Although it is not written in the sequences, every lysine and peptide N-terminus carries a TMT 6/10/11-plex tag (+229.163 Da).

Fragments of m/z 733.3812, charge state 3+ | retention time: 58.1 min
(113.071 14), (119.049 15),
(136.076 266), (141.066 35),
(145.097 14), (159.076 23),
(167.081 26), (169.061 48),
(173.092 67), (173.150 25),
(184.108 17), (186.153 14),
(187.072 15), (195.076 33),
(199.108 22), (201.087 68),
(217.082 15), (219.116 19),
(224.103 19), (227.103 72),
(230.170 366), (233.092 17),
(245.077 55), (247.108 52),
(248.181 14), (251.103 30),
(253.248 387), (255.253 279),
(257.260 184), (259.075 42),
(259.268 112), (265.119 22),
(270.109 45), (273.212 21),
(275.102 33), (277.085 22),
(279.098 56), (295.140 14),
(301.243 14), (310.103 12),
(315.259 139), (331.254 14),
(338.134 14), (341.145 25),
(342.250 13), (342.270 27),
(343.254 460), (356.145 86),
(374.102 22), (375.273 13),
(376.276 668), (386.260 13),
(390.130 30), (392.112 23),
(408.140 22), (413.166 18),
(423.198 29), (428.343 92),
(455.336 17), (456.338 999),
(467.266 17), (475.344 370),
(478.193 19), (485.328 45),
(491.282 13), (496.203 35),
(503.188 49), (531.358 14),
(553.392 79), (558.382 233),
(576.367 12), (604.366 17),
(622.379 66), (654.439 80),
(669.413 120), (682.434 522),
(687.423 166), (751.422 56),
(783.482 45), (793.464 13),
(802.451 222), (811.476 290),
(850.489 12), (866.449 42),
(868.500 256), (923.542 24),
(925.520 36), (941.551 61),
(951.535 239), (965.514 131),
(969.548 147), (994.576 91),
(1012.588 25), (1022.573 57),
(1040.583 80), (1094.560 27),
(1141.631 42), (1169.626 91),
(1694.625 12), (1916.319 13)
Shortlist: {"LLPEEGTAEYDEM(+15.99)VK": "very strong"}
Modified residues: oxidation on M13
Theoretical neutral mass: 2197.1230 Da
Precursor mass error: -0.6 ppm
Bond coverage: 14 of 14
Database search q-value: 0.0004
Measured neutral mass: 2197.122 Da
Order taken from the database: none
Ion assignments: imm. Y = 136.076; internal-GT-H2O = 141.066; internal-TA-CO = 145.097; internal-GT = 159.076; internal-EG-H2O = 169.061; internal-TA = 173.092; internal-EG = 187.072; internal-PE-CO = 199.108; internal-AE = 201.087; internal-DE-CO = 217.082; internal-PE = 227.103; whole tag = 230.170; internal-DE = 245.077; internal-YD-CO = 251.103; internal-EM(+15.99)-H2O = 259.075; internal-EM(+15.99) = 277.085; internal-YD = 279.098; a1 = 315.259; internal-PEE-H2O = 338.134; b1 = 343.254; internal-PEE = 356.145; internal-DEM(+15.99)-H2O = 374.102; y1 = 376.276; internal-EYD-H2O = 390.130; internal-DEM(+15.99) = 392.112; internal-EYD = 408.140; internal-PEEG = 413.166; a2 = 428.343; b2 = 456.338; y2 = 475.344; b3 = 553.392; y3-CH4SO = 558.382; y3-H2O = 604.366; y3 = 622.379; a4 = 654.439; b4 = 682.434; y4-CH4SO = 687.423; y4 = 751.422; a5 = 783.482; b5-H2O = 793.464; y5-CH4SO = 802.451; b5 = 811.476; b6-H2O = 850.489; y5 = 866.449; b6 = 868.500; a7 = 941.551; b7-H2O = 951.535; y6-CH4SO = 965.514; b7 = 969.548; a8 = 1012.588; b8-H2O = 1022.573; b8 = 1040.583; y7-CH4SO = 1094.560; a9 = 1141.631; b9 = 1169.626

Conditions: This sample is of Lathyrus oleraceus subsp. oleraceus origin. Recorded for this sample: material: seed protein isolate. Proteolytic enzyme: trypsin. Instrument of acquisition: Q Exactive.